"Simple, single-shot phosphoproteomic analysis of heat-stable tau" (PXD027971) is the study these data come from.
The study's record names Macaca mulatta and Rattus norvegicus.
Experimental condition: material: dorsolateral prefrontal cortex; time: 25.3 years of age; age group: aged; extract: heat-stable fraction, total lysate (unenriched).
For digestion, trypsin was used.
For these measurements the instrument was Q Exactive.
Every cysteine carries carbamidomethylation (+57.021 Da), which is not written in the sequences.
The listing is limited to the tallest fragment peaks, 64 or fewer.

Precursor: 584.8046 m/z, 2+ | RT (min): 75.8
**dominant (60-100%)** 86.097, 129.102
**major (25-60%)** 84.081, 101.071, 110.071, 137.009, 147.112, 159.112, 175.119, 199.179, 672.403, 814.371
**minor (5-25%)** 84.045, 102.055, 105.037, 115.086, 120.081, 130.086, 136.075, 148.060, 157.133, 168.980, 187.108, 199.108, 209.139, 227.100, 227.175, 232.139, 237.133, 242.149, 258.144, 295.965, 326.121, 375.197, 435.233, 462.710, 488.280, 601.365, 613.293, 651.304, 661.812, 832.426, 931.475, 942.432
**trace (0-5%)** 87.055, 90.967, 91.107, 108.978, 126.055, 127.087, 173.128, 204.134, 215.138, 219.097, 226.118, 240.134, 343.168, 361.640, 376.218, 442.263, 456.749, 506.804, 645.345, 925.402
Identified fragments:
175.119,y1 +R
435.233,y3 +PY
651.304,y5 +SE
814.371,y6 +Y
942.432,y7 +Q
227.175,b2 +IL
925.402,y7-NH3
462.710,y7-H2O 2+
199.179,a2
84.045,immonium E-H2O
86.097,immonium L/I
101.071,immonium Q
102.055,immonium E
136.075,immonium Y
Peptide matches:
1. ILQYSEPYR (almost certain, 98%)
Modifications: none
Chemical formula: C54H81N13O16
Calculated monoisotopic mass: 1167.5924 Da
Error: +1.9 ppm
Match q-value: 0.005
From protein: AHNAK nucleoprotein 2 (AHNAK2, A0A5F7ZVU6)
Residues: 77-85
Taxon: Macaca mulatta
Stretches of unproven order: S5-E6, P7-Y8